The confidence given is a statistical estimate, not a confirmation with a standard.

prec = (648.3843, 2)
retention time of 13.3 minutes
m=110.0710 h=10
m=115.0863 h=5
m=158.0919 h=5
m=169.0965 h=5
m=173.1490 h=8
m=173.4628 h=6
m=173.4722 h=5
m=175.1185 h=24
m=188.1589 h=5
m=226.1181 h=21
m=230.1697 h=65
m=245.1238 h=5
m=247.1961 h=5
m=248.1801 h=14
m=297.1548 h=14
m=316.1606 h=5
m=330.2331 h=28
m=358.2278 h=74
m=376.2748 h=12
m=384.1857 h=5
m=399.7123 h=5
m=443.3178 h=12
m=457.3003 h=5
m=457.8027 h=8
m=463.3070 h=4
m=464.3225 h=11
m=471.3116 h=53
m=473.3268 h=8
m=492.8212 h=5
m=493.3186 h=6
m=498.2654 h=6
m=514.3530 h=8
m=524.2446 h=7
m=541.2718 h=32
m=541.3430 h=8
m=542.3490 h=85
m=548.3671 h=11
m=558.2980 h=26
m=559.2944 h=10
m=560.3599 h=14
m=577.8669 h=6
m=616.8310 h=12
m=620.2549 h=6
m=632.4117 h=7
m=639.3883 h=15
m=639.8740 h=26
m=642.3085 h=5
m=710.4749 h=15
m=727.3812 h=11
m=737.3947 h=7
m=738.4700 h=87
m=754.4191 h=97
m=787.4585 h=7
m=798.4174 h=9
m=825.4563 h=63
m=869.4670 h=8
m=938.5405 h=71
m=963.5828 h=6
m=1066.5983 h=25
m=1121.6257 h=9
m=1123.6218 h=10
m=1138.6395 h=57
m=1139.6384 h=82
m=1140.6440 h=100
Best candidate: [TMT6plex]-QLAPVPQASR (confidence 0.99)
Chemical formula: C54[13C]4H99N16[15N]O16 | Mass error: -1.5 ppm | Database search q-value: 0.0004 | Species: Chaetomium thermophilum | Precursor neutral mass: 1294.754 Da | Order not shown by the fragments: P4-V5, P6-Q7, A8-S9
Peak annotations:
- y1-NH3, 158.09
- internal AP, 169.10
- y1, 175.12
- internal PQ, 226.12
- tag ion, 230.17
- y2-NH3, 245.12
- internal PQA, 297.15
- y3-NH3, 316.16
- a1, 330.23
- b1, 358.23
- internal PQAS, 384.19
- a2, 443.32
- b2, 471.31
- a3, 514.35
- y5-NH3, 541.27
- b3, 542.35
- y5, 558.30
- precursor-NH3^2, 639.87
- a5, 710.47
- y7-NH3, 737.39
- b5, 738.47
- y7, 754.42
- y8, 825.46
- y9, 938.54
- b7, 963.58

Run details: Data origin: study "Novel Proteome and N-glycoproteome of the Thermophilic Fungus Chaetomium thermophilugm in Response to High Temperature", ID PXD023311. Organism(s): Thermochaetoides thermophila. Sample conditions: strain: CGMCC 3.17990; material: mycelium; medium: CCM medium; time: 3 days growth; temperature: 30, 50 and 55 °C mixed in one TMT set; fraction: 2. Cleaved with trypsin. The mass spectrometer used was Q Exactive Plus, with HCD as the fragmentation method.